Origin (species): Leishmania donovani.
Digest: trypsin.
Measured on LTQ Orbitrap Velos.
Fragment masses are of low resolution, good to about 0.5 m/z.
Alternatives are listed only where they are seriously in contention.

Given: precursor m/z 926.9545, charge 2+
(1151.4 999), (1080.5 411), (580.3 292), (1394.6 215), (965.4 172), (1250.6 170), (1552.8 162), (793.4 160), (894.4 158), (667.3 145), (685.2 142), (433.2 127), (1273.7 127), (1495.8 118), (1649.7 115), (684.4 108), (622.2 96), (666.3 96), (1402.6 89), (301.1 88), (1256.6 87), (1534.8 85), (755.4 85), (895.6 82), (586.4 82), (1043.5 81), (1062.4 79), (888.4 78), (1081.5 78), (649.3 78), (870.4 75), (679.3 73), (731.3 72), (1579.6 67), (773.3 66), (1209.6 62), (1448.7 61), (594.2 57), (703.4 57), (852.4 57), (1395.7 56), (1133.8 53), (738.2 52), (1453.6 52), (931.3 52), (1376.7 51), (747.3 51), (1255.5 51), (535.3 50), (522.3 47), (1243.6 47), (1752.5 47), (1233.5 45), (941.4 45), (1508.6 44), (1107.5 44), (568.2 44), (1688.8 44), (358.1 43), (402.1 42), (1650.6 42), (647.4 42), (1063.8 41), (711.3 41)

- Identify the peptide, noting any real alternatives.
  NWGTGSVADATNVFSAAGK 0.99

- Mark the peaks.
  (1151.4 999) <y12>, (1080.5 411) <y11>, (580.3 292) <y6>, (1394.6 215) <y15>, (965.4 172) <y10>, (1250.6 170) <y13>, (1552.8 162) <y17>, (793.4 160) <y8>, (894.4 158) <y9>, (667.3 145) <?>, (685.2 142) <b7-NH3>, (433.2 127) <y5>, (1273.7 127) <b13>, (1495.8 118) <y16>, (1649.7 115) <b17>, (684.4 108) <b7-H2O>, (622.2 96) <?>, (666.3 96) <?>, (1402.6 89) <b14-H2O>, (301.1 88) <b2>, (1256.6 87) <b13-NH3>, (1534.8 85) <?>, (755.4 85) <b8-H2O>, (895.6 82) <y9 iso1>, (586.4 82) <?>, (1043.5 81) <b11-NH3>, (1062.4 79) <?>, (888.4 78) <b9>, (1081.5 78) <y11 iso1>, (649.3 78) <?>, (870.4 75) <?>, (679.3 73) <y7>, (731.3 72) <?>, (1579.6 67) <?>, (773.3 66) <b8>, (1209.6 62) <?>, (1448.7 61) <?>, (594.2 57) <?>, (703.4 57) <?>, (852.4 57) <?>, (1395.7 56) <y15 iso1>, (1133.8 53) <?>, (738.2 52) <?>, (1453.6 52) <?>, (931.3 52) <a10>, (1376.7 51) <y15-H2O>, (747.3 51) <?>, (1255.5 51) <b13-H2O>, (535.3 50) <?>, (522.3 47) <?>, (1243.6 47) <?>, (1752.5 47) <?>, (1233.5 45) <y13-NH3>, (941.4 45) <b10-H2O>, (1508.6 44) <?>, (1107.5 44) <?>, (568.2 44) <?>, (1688.8 44) <b18-H2O>, (358.1 43) <b3>, (402.1 42) <?>, (1650.6 42) <b17 iso1>, (647.4 42) <?>, (1063.8 41) <?>, (711.3 41) <?>

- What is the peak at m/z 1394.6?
  That's y15 at m/z 1394.6, in other words the last 15 residues (GSVADATNVFSAAGK), charge 1+.

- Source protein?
  RNA binding protein, putative (CGC20_33720, A0A3Q8IT45), residues 61 to 79.

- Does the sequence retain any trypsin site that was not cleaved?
  No.